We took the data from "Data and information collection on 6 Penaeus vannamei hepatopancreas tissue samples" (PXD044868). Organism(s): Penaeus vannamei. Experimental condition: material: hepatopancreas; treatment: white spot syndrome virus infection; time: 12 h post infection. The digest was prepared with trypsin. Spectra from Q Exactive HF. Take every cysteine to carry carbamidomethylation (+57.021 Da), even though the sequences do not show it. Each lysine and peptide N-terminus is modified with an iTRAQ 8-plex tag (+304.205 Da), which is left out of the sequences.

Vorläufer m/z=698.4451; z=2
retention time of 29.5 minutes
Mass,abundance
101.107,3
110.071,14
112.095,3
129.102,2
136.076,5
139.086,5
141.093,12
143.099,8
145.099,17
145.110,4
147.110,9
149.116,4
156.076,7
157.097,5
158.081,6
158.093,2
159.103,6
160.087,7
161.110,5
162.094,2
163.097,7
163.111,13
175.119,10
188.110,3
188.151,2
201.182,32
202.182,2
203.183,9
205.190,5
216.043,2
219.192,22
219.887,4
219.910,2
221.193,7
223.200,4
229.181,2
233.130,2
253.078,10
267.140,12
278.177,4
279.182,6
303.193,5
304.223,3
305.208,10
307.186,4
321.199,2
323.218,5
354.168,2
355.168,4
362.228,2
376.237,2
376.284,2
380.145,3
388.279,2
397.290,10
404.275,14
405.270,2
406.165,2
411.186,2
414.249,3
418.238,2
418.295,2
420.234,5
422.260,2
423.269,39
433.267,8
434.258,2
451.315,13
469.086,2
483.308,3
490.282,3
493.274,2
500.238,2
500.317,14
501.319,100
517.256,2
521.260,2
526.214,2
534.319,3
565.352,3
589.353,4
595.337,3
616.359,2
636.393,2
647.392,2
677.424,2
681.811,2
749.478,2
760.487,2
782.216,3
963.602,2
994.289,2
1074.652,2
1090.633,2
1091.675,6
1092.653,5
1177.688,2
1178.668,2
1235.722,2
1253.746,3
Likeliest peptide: QTLIANK
Confidence: 75%
Other contenders: something else (25%)
Neutral mass: 1394.876 Da
Annotated peaks: 451.315 [y1]; 565.352 [y2]; 636.393 [y3]; 749.478 [y4]; 963.602 [y6]; 433.267 [b1]; 534.319 [b2]; 647.392 [b3]; 760.487 [b4]; 423.269 [y5-NH3²⁺]; 405.270 [a1]; 305.208 [intact tag]